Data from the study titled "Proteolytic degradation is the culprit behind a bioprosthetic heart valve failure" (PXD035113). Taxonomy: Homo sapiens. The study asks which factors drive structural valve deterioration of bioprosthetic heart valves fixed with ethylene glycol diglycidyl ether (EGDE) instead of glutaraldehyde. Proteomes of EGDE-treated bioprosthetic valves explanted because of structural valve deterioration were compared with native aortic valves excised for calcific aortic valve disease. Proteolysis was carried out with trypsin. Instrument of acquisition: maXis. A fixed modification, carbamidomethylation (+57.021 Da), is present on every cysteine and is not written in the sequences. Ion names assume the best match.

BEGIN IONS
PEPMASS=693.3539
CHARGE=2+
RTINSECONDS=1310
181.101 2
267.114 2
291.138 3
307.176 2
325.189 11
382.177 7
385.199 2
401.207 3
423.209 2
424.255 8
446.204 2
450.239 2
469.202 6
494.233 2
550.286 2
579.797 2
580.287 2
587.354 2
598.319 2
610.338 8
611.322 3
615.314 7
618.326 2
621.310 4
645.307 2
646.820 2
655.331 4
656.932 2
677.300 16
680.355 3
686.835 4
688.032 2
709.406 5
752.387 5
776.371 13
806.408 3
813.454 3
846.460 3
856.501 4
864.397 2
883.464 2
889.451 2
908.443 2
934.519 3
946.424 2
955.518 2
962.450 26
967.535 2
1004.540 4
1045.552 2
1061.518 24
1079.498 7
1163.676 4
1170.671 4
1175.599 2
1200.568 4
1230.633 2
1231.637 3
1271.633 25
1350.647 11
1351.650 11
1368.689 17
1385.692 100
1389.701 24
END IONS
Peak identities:
y3: 382.18
y4: 469.20
y6: 677.30
y7: 776.37
y8: 962.45
y9: 1061.52
y11: 1271.63
b3: 325.19
b4: 424.26
b5: 610.34
b6: 709.41
b7: 846.46
b9: 1004.54
b11: 1230.63
y2-H2O: 267.11
b3-H2O: 307.18
parent: 1385.69
b11 M+1: 1231.64
Candidate sequences:
#1 NPLVWVHASPEH: 99%
Calculated mass: 1384.6888 Da | Mass error: +3.2 ppm | Intensity explained: 60% | Cleavages seen: 9 of 11 | From protein: Inter-alpha-trypsin inhibitor heavy chain H4 (ITIH4, Q14624) | Position in protein: 789-800 | Peptide ends: one end was not made by the enzyme | Residues whose order the peaks leave open: P2-L3, P10-E11